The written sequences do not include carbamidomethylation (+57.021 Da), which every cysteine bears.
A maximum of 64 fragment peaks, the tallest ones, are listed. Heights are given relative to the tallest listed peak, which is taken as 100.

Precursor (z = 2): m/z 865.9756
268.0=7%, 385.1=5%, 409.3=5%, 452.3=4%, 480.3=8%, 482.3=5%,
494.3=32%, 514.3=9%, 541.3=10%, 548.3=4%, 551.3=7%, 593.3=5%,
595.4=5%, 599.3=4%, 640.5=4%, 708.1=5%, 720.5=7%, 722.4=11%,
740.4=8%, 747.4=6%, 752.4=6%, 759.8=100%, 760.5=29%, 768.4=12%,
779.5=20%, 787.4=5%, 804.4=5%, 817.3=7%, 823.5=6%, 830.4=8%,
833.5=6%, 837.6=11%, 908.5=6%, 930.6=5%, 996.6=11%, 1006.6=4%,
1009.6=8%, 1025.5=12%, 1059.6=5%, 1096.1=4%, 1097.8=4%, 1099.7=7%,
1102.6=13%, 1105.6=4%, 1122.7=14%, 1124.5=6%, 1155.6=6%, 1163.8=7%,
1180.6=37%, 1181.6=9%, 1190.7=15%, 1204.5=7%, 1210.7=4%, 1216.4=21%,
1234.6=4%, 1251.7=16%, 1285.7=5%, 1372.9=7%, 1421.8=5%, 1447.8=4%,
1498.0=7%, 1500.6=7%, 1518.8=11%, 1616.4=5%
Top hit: LVPGLAGNTEGIDFLSK 0.99
Modifications: none
Chemical formula: C78H127N19O25
Protein: Mitogen-activated protein kinase (CGC20_35845, A0A3S7WR45)
Position in protein: 283-299
Species: Leishmania donovani
Order not shown by the fragments: L1-V2, G4-L5, G7-T9, G11-I12, F14-K17
What each peak is:
268.0=7% n/a, 385.1=5% n/a, 409.3=5% n/a, 452.3=4% a5+, 480.3=8% b5+, 482.3=5% n/a,
494.3=32% y4+, 514.3=9% n/a, 541.3=10% n/a, 548.3=4% n/a, 551.3=7% b6+, 593.3=5% n/a,
595.4=5% n/a, 599.3=4% n/a, 640.5=4% n/a, 708.1=5% n/a, 720.5=7% n/a, 722.4=11% y6+ or b8+,
740.4=8% n/a, 747.4=6% n/a, 752.4=6% n/a, 759.8=100% y15++, 760.5=29% n/a, 768.4=12% n/a,
779.5=20% y7+, 787.4=5% n/a, 804.4=5% n/a, 817.3=7% n/a, 823.5=6% b9+, 830.4=8% n/a,
833.5=6% n/a, 837.6=11% n/a, 908.5=6% y8+, 930.6=5% n/a, 996.6=11% n/a, 1006.6=4% n/a,
1009.6=8% y9+ or b11+, 1025.5=12% n/a, 1059.6=5% n/a, 1096.1=4% n/a, 1097.8=4% n/a, 1099.7=7% n/a,
1102.6=13% n/a, 1105.6=4% n/a, 1122.7=14% b12+, 1124.5=6% n/a, 1155.6=6% n/a, 1163.8=7% n/a,
1180.6=37% y11+, 1181.6=9% y11+ iso1, 1190.7=15% n/a, 1204.5=7% n/a, 1210.7=4% n/a, 1216.4=21% n/a,
1234.6=4% y12-NH3+, 1251.7=16% y12+, 1285.7=5% n/a, 1372.9=7% n/a, 1421.8=5% y14+, 1447.8=4% n/a,
1498.0=7% n/a, 1500.6=7% n/a, 1518.8=11% y15+, 1616.4=5% n/a

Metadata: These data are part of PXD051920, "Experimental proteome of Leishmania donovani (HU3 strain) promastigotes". The sample was prepared from Leishmania donovani. Experimental condition: strain: HU3; material: promastigote cells; time: mid-logarithmic growth phase; medium: RPMI with 10% fetal bovine serum and hemin. Protease for the digest: trypsin. Instrument for these spectra: LTQ Orbitrap Velos. The fragment scans are low resolution (about ±0.5 m/z).